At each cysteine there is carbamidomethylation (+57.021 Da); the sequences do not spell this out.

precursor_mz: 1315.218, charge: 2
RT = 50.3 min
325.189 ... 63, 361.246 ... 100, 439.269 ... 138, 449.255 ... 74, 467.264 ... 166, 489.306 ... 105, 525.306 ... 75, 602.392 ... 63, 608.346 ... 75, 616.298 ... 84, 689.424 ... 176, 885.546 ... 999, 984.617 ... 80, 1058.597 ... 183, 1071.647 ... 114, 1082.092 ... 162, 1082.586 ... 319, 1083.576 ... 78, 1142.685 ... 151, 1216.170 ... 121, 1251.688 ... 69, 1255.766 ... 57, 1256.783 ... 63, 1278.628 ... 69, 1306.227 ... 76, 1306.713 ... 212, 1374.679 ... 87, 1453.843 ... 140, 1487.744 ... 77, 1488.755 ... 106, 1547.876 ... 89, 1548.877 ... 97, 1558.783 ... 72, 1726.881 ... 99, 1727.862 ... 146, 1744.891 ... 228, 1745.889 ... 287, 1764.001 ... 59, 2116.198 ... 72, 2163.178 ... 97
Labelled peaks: 361.25 [y3+]; 439.27 [a6+]; 449.26 [b6-H2O+]; 467.26 [b6+]; 489.31 [y4+]; 525.31 [int. PVSLQ]; 602.39 [y5+]; 616.30 [int. PSSESK]; 689.42 [y6+]; 885.55 [y8+]; 984.62 [y9+]; 1071.65 [y10+]; 1082.09 [y20++]; 1082.59 [y20++ iso1]; 1142.69 [y11+]; 1255.77 [y12+]; 1306.71 [prec-NH3++]; 1487.74 [b15+]; 1488.76 [b15+ iso1]; 1547.88 [y14+]; 1548.88 [y14+ iso1]; 1558.78 [b16+]; 1726.88 [b18-H2O+]; 1727.86 [b18-NH3+]; 1744.89 [b18+]; 1745.89 [b18+ iso1]; 2163.18 [y20+]
What it could be:
1) AGAGPLPSSESKYEIASVPVSLQTLK (fairly high, 90%)
PTMs: none; Intensity explained: 79%; Cleavages seen: 11 of 25; From protein: WD repeat-containing protein WRAP73 (WRAP73, Q9P2S5); Protein positions: 296-321; Species: Homo sapiens; Observed mass: 2628.421 Da; Order not fixed by the main ion series: A1-L6, P7-K12, Y13-E14, P19-V20, T24-K26

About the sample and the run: Source species: Homo sapiens. Protease: trypsin. Ion dissociation was performed by HCD.